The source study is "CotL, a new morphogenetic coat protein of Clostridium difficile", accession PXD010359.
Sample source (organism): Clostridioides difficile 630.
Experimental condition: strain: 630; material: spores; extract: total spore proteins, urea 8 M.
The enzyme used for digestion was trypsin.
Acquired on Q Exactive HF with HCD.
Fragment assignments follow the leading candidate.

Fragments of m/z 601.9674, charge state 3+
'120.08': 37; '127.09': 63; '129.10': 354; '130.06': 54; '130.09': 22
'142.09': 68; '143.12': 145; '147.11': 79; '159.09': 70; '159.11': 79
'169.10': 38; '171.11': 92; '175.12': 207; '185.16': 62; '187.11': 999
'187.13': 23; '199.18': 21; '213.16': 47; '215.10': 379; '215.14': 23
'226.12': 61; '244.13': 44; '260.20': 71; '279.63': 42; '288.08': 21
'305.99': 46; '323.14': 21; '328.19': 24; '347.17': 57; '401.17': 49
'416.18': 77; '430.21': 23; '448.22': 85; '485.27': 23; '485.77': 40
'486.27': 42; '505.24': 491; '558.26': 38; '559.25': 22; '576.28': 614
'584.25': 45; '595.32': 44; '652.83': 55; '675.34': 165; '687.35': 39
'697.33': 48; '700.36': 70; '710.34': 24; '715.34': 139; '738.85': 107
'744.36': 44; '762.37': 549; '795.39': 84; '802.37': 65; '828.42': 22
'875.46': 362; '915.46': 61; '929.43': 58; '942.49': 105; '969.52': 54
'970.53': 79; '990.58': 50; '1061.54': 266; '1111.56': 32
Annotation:
y_1 +R 175.12
y_3 +GD 347.17
y_4 +T 448.22
y_5 +G 505.24
y_6 +A 576.28
y_7 +V 675.34
y_8 +S 762.37
y_9 +L 875.46
y_10 +W 1061.54
y_11^2+ +K 595.32
y_12^2+ +D 652.83
y_13^2+ +D 710.34
y_14^2+ +G 738.85
y_15^2+ +I 795.39
b_2 +DV 215.10
b_3 +I 328.19
b_8 929.43
y_4-H2O 430.21
y_6-H2O 558.26
y_6-NH3 559.25
y_6-H2O^2+ 279.63
y_8-H2O 744.36
a_2 187.11
int IG-CO 143.12
int IG 171.11
int VI-CO 185.16
int VI 213.16
int DK 244.13
int GDD 288.08
int IGDD 401.17
int GDDK 416.18
int WLSV 486.27
W immonium 159.09
Top candidate: DVIGDDKWLSVAGTGDR (0.99)
Modifications: none; Molecular formula: C77H122N22O28; Monoisotopic mass: 1802.8799 Da; Error: +0.3 ppm; Explained intensity: 74%; Bonds covered: 14 of 16; Protein: Peroxiredoxin (cotE, Q18BV5); Location: 512-528; Species: Clostridioides difficile